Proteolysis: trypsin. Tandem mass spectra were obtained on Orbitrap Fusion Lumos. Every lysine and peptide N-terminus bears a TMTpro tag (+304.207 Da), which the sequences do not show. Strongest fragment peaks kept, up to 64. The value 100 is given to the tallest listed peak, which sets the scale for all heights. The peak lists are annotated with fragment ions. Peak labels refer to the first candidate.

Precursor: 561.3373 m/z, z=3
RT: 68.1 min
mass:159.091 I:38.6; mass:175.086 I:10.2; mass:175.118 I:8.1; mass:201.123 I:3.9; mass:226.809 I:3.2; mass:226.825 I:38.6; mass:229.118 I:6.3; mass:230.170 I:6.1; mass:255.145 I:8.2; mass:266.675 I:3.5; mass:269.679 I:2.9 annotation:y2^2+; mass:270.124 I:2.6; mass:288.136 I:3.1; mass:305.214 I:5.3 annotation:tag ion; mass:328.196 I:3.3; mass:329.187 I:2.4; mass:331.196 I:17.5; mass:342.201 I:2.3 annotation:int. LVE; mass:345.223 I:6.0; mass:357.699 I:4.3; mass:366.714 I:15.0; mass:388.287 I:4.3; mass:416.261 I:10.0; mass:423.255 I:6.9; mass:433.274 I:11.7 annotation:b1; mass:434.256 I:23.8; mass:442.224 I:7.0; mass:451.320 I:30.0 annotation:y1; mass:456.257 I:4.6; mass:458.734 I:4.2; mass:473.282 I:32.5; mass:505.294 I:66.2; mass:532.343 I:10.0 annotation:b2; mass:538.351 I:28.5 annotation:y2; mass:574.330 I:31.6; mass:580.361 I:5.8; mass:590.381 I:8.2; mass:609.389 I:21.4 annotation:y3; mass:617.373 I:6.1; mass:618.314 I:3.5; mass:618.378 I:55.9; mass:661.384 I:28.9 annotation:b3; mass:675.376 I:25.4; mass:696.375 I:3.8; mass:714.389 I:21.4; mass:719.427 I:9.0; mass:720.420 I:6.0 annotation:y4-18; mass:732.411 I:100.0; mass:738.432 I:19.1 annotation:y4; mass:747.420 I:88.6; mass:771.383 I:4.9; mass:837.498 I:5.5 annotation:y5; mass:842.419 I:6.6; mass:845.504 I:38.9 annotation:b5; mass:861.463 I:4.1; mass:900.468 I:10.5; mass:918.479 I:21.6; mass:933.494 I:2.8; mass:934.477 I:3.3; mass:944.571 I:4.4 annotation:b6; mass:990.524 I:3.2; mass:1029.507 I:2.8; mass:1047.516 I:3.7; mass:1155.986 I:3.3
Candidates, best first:
1. QVEALVEASK	almost certain
Modified residues: only the fixed ones
Formula: C62[13C]14H130N14[15N]4O23
Calculated mass: 1680.9907 Da
Explained intensity: 22%
Measured neutral mass: 1680.990 Da
Residues whose order the peaks leave open: A4-L5